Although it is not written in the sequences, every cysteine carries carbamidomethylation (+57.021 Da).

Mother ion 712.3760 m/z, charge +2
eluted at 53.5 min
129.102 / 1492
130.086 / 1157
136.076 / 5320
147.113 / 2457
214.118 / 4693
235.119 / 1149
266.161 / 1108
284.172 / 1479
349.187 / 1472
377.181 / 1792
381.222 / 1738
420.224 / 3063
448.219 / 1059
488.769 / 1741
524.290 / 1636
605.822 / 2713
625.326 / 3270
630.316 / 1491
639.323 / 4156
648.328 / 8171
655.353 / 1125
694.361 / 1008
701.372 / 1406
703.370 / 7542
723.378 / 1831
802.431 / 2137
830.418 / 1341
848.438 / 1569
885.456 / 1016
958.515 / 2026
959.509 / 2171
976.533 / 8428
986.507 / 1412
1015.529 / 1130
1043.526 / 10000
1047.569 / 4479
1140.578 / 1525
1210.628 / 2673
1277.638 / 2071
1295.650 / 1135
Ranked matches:
1. GGVYAPRPSTGPHK - 99%
Mass error: +0.5 ppm; Explained intensity: 83%; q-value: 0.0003; Specificity: one end was not made by the enzyme; Residues the ladder does not order: P6-R7, P8-S9
Assignments: 147.113 y1; 284.172 y2; 381.222 y3; 723.378 y7; 976.533 y9; 488.769 y9^2+; 1047.569 y10; 524.290 y10^2+; 1210.628 y11; 605.822 y11^2+; 655.353 y12^2+; 214.118 b3; 377.181 b4; 448.219 b5; 701.372 b7; 885.456 b9; 986.507 b10; 1043.526 b11; 1140.578 b12; 1277.638 b13; 639.323 b13^2+; 129.102 y1-18; 130.086 y1-17; 266.161 y2-18; 958.515 y9-18; 959.509 y9-17; 630.316 b13-18^2+; 349.187 a4; 420.224 a5; 1015.529 a11; 703.370 prec-18^2+; 235.119 internal-PH; 136.076 imm. Y

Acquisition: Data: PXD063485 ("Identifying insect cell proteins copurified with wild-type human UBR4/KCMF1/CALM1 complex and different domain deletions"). The origin of the sample is Trichoplusia ni. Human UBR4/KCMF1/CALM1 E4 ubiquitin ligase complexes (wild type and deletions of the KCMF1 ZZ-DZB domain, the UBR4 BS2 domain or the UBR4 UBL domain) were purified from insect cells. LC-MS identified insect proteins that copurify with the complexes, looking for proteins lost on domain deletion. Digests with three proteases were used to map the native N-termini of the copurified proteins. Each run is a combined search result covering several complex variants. Digestion: trypsin. The peptide ions were fragmented by HCD; the mass spectrometer was Orbitrap Exploris 480.